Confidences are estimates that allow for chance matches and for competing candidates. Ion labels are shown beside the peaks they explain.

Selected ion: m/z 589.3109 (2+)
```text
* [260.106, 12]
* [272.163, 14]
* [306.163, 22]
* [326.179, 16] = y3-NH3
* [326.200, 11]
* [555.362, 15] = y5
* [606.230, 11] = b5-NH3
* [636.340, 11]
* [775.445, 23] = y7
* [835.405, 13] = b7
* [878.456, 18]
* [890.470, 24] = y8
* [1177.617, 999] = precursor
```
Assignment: MRDGYVLAPR
Match probability: 90%
Mods: none | Molecular formula: C51H84N16O14S | Explained intensity: 93% | Bonds covered: 4 of 9 | Species: Caulobacter vibrioides | Measured neutral mass: 1176.607 Da | Order not fixed by the main ion series: M1-R2, G4-Y5, V6-L7, A8-R10

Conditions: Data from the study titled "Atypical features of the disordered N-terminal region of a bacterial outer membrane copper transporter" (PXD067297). Sampled organism(s): Caulobacter vibrioides NA1000. Conditions of this sample: strain: NA1000; medium: PYE. Digestion enzyme: trypsin. The data come from timsTOF Pro.